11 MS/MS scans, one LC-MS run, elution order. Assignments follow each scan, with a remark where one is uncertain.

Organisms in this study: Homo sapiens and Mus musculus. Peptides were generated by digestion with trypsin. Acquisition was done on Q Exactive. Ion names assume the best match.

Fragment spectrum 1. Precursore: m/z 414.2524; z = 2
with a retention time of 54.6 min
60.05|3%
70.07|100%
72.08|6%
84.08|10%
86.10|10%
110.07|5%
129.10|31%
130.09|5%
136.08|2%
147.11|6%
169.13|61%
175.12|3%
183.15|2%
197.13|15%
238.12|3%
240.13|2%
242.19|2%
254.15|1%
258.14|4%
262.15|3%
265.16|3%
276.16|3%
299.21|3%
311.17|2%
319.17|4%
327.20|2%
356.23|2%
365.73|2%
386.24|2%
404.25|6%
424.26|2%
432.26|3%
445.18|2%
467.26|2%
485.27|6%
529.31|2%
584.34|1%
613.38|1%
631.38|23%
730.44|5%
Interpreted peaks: 147.11 y1 +K, 276.16 y2 +E, 404.25 y3 +K, 631.38 y6 +GGI, 730.44 y7 +V, 365.73 y7²⁺, 197.13 b2 +PV, 254.15 b3 +G, 311.17 b4 +G, 424.26 b5 +I, 129.10 y1-H2O, 130.09 y1-NH3, 258.14 y2-H2O, 386.24 y3-H2O, 169.13 a2, 242.19 int. IK, 299.21 int. GIK, 327.20 int. VGGI, 356.23 int. GGIK, 70.07 P immonium, 72.08 V immonium, 84.08 K-NH3 immonium, 86.10 L/I immonium
Plausible peptides: {"PVGGIKEK": 0.99}

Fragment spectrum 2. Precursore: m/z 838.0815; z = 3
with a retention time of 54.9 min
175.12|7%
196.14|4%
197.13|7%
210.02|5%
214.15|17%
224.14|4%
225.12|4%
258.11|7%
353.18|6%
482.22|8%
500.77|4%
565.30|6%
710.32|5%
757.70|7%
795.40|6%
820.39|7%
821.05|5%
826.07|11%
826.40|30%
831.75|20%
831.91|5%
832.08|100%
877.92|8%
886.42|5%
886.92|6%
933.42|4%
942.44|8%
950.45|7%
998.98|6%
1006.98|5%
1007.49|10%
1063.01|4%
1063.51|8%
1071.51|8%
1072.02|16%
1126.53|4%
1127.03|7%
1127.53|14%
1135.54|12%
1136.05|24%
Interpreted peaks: 175.12 y1 +R, 500.77 y7²⁺, 565.30 y8²⁺ +E, 886.42 y13²⁺, 950.45 y14²⁺ +Q, 1006.98 y15²⁺ +L, 1071.51 y16²⁺ +E, 1135.54 y17²⁺ +Q, 877.92 y13-NH3²⁺, 1063.01 y16-NH3²⁺, 1126.53 y17-H2O²⁺, 1127.03 y17-NH3²⁺, 224.14 b2-H2O, 225.12 b2-NH3, 353.18 b3-NH3, 482.22 b4-NH3, 214.15 a2, 831.75 p-H2O³⁺, 832.08 p-NH3³⁺, 258.11 int. QE, 886.92 y13²⁺ 13C, 1063.51 y16-NH3²⁺ 13C, 1072.02 y16²⁺ 13C, 1127.53 y17-NH3²⁺ 13C, 1136.05 y17²⁺ 13C
Plausible peptides: {"QLQELQQQQEEEERQRQQR picked at isotope +1": 0.90}

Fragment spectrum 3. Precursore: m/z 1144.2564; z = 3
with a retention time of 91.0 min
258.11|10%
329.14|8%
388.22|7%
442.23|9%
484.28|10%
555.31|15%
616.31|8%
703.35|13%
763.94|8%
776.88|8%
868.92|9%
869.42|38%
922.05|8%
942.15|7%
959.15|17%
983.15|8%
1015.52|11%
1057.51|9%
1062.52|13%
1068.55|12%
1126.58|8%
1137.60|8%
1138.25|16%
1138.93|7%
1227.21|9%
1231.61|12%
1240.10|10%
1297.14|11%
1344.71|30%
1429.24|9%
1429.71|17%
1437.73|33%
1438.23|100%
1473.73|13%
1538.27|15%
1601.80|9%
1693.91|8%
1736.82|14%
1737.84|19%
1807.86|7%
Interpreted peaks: 616.31 y5, 703.35 y6 +S, 1015.52 y9 +AQL, 776.88 y14²⁺, 1736.82 y16 +PS, 868.92 y16²⁺, 1807.86 y17 +A, 1240.10 y23²⁺, 1437.73 y27²⁺, 1601.80 y30²⁺ +QEA, 484.28 b4, 555.31 b5 +A, 1231.61 y23-NH3²⁺, 1137.60 p-H2O³⁺, 442.23 int. LQEA, 869.42 y16²⁺ 13C, 1438.23 y27²⁺ 13C
Plausible peptides: {"LLQEAPGKLSLDVEQAPSGQHSQAQLSGQQQR picked at isotope +2": 0.55, "LLQEAPGKLSLDVEQ(+0.98)APSGQHSQAQLSGQQQR picked at isotope +1": 0.15, "LLQEAPGKLSLDVEQAPSGQHSQ(+0.98)AQLSGQQQR picked at isotope +1": 0.15}

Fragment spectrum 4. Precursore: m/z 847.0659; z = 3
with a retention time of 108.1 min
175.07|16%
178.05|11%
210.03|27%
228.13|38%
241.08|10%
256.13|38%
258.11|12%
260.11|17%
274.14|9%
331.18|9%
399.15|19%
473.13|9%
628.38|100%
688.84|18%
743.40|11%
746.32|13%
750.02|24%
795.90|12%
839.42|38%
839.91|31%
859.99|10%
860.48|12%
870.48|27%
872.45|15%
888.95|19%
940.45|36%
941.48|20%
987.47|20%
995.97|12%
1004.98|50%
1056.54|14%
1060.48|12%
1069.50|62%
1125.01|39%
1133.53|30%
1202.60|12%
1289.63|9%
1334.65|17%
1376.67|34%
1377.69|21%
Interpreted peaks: 628.38 y6, 743.40 y7 +D, 872.45 y8 +E, 987.47 y9 +D, 1202.60 y11 +SK, 1289.63 y12 +S, 1376.67 y13 +S, 688.84 y13²⁺, 795.90 y15²⁺ +TI, 839.42 y16²⁺ +S, 888.95 y17²⁺ +V, 940.45 y18²⁺ +C, 1004.98 y19²⁺ +E, 1069.50 y20²⁺ +E, 1133.53 y21²⁺ +Q, 175.07 b2 +SS, 274.14 b3 +V, 995.97 y19-H2O²⁺, 1125.01 y21-NH3²⁺, 256.13 b3-H2O, 228.13 int. VQ, 258.11 int. QE
Plausible peptides: {"SSVQEECVSTISSSKDEDPLAATR": 0.99}

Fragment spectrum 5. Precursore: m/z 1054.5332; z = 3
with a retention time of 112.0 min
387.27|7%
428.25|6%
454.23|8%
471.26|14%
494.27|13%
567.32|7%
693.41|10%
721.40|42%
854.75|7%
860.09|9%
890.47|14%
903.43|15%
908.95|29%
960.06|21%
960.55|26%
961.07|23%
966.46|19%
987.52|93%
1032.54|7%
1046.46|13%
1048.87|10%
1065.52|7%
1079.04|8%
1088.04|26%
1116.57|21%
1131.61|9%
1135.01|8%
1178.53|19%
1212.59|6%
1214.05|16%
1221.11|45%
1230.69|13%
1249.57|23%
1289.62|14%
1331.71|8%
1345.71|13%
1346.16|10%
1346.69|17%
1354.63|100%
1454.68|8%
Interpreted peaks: 387.27 y3 +VLR, 890.47 y8, 987.52 y9 +P, 494.27 y9²⁺, 1116.57 y10 +E, 908.95 y17²⁺, 966.46 y18²⁺ +N(+0.98), 1065.52 y20²⁺ +VV, 1221.11 y23²⁺ +PDV, 1289.62 y24²⁺ +H, 1346.16 y25²⁺ +I, 471.26 b5, 721.40 b7 +IH, 1032.54 b10 +PDV, 1131.61 b11 +V, 1230.69 b12 +V, 1345.71 b13 +N(+0.98), 1088.04 b21²⁺, 1212.59 y23-NH3²⁺, 454.23 b5-NH3, 567.32 b6-NH3, 1079.04 b21-H2O²⁺, 693.41 a7, 1048.87 p-NH3³⁺
Plausible peptides: {"SLGNVIHPDVVVN(+0.98)GGQDQSKEPPYGADVLR": 0.90}

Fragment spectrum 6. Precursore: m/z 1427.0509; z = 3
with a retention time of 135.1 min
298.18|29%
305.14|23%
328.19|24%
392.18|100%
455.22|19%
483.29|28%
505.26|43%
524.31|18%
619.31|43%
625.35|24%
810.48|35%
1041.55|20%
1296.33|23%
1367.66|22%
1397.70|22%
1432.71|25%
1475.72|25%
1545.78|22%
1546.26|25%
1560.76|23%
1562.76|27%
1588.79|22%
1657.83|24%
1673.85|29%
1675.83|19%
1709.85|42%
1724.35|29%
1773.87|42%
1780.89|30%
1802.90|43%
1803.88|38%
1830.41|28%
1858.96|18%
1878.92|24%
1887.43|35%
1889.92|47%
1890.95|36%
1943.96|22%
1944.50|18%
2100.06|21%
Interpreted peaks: 305.14 y3 +SAQ, 392.18 y4 +S, 505.26 y5 +I, 619.31 y6 +N, 1432.71 y13, 328.19 b3 +VID, 524.31 b5 +PV, 625.35 b6 +T, 810.48 b8 +GK, 1397.70 b14, 1560.76 b15 +Y, 1673.85 b16 +L, 1802.90 b17 +E, 1889.92 b18 +S, 2100.06 b20 +PL, 1773.87 b33²⁺, 1830.41 b34²⁺ +L, 1887.43 b35²⁺ +N, 1943.96 b36²⁺ +I, 1858.96 y17-NH3, 1878.92 b35-NH3²⁺, 298.18 int. PVT, 483.29 int. PVTGK
Plausible peptides: {"VIDPVTGKPC(+57.02)AGTTYLESPLSSETTQLSKNLEELNISSAQ picked at isotope +1": 0.85}

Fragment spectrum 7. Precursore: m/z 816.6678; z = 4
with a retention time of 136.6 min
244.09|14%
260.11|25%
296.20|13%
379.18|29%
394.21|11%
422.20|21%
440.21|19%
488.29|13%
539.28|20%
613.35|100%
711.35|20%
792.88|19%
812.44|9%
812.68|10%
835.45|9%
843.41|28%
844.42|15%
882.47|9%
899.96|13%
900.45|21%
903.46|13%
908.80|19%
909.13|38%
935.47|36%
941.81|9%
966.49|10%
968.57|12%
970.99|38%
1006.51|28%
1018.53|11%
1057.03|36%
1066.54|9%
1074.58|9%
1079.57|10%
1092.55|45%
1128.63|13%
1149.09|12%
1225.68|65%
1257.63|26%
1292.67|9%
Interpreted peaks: 711.35 y12²⁺, 792.88 y13²⁺ +Y, 843.41 y14²⁺ +T, 899.96 y15²⁺ +L, 935.47 y16²⁺ +A, 970.99 y17²⁺ +A, 1006.51 y18²⁺ +A, 1057.03 y19²⁺ +T, 1092.55 y20²⁺ +A, 1149.09 y21²⁺ +L, 1257.63 y23²⁺ +GC(+57.02), 908.80 y25³⁺ +PI, 941.81 y26³⁺ +V, 244.09 b2 +EN, 440.21 b4 +PV, 539.28 b5 +V, 966.49 b9, 1079.57 b10 +L, 422.20 b4-H2O, 296.20 int. PVV, 900.45 y15²⁺ 13C, 909.13 y25³⁺ 13C
Plausible peptides: {"ENPVVPIGC(+57.02)LATAAALTYGLYSFHRGNSQR picked at isotope +1": 0.90}

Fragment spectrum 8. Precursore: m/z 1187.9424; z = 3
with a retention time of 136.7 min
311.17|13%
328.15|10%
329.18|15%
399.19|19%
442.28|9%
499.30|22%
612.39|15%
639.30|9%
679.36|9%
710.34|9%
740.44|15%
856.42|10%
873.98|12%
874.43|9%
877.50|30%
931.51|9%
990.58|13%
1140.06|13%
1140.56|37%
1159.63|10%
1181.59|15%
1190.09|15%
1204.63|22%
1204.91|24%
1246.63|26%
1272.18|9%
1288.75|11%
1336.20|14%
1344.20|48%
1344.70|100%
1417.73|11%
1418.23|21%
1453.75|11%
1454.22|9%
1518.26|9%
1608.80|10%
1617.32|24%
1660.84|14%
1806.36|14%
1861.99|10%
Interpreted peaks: 442.28 y4, 499.30 y5 +G, 612.39 y6 +L, 740.44 y7 +Q, 877.50 y8 +H, 990.58 y9 +I, 1288.75 y12 +AQV, 873.98 y17²⁺, 1861.99 y18 +N(+0.98), 931.51 y18²⁺, 1140.56 y22²⁺, 1190.09 y23²⁺ +V, 1246.63 y24²⁺ +L, 1344.70 y26²⁺ +PV, 1418.23 y27²⁺ +F, 1453.75 y28²⁺ +A, 1518.26 y29²⁺ +E, 1617.32 y31²⁺ +PT, 1660.84 y32²⁺ +S, 329.18 b3 +QLS, 874.43 b8, 1181.59 y23-NH3²⁺, 1336.20 y26-NH3²⁺, 1608.80 y31-NH3²⁺, 311.17 b3-H2O, 639.30 b6-NH3, 710.34 b7-NH3, 856.42 b8-H2O, 328.15 int. PTE, 399.19 int. PTEA
Plausible peptides: {"QLSPTEAFPVLVGDMDN(+0.98)SGSLNAQVIHQLGPGLR": 0.90, "QLSPTEAFPVLVGDMDNSGSLN(+0.98)AQVIHQLGPGLR": 0.05}

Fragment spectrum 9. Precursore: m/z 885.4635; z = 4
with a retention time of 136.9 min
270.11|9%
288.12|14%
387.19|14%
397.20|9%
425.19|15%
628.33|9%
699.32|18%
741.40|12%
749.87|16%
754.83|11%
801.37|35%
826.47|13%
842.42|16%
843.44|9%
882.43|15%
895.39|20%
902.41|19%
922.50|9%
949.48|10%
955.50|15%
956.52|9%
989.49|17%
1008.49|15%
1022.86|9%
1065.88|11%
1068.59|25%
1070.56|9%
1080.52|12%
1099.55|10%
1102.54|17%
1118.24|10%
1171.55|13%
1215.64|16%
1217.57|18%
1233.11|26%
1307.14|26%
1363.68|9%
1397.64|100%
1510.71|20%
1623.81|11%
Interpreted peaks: 895.39 y7, 1008.49 y8 +L, 1171.55 y9 +Y, 1397.64 y11 +PE, 699.32 y11²⁺, 1510.71 y12 +L, 1623.81 y13 +I, 1233.11 y21²⁺, 1118.24 y29³⁺, 270.11 int. GTE-H2O, 288.12 int. GTE, 387.19 int. GTEV
Plausible peptides: {"ALGTEVIQLFPEKGNMGKILPEYLSNWTMEK picked at isotope +2": 0.85, "ALGTEVIQLFPEKGN(+0.98)MGKILPEYLSNWTMEK picked at isotope +1": 0.05}

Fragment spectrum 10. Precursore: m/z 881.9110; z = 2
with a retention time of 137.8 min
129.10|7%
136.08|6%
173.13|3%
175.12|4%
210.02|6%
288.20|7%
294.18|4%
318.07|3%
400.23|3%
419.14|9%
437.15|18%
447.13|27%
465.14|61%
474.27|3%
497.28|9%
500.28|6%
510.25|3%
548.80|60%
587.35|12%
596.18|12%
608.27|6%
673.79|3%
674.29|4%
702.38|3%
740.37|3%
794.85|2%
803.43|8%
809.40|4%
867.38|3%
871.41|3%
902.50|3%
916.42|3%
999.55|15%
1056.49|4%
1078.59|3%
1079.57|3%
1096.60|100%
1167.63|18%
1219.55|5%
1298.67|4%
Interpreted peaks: 175.12 y1 +R, 288.20 y2 +L, 474.27 y4 +GE, 587.35 y5 +L, 702.38 y6 +D, 803.43 y7 +T, 902.50 y8 +V, 999.55 y9 +P, 500.28 y9²⁺, 1096.60 y10 +P, 548.80 y10²⁺, 1167.63 y11 +A, 1298.67 y12 +M, 318.07 b3 +C(+39.99)SS, 465.14 b4 +F, 596.18 b5 +M, 1078.59 y10-H2O, 1079.57 y10-NH3, 447.13 b4-H2O, 437.15 a4, 294.18 int. PPV, 510.25 int. PPVTD
Plausible peptides: {"C(+39.99)SSFMAPPVTDLGELR": 0.70}

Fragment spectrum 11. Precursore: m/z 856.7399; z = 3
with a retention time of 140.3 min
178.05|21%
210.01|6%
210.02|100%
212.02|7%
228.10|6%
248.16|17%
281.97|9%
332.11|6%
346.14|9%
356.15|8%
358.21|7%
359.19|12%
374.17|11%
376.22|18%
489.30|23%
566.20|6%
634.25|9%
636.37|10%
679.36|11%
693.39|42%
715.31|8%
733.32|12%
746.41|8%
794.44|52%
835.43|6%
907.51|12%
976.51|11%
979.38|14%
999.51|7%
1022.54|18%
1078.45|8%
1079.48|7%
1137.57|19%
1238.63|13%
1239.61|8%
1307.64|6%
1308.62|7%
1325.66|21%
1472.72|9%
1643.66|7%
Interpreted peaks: 248.16 y2 +TK, 376.22 y3 +Q, 489.30 y4 +L, 636.37 y5 +F, 693.39 y6 +G, 794.44 y7 +T, 907.51 y8 +L, 1022.54 y9 +D, 1137.57 y10 +D, 1238.63 y11 +T, 1325.66 y12 +S, 1472.72 y13 +F, 374.17 b5, 634.25 b7 +ME, 733.32 b8 +V, 358.21 y3-H2O, 359.19 y3-NH3, 1307.64 y12-H2O, 1308.62 y12-NH3, 228.10 b3-H2O, 356.15 b5-H2O, 715.31 b8-H2O, 332.11 int. TDD
Plausible peptides: {"SSAGAMEVM(+15.99)DVFSTDDLTGFLQTK picked at isotope +2": 0.90}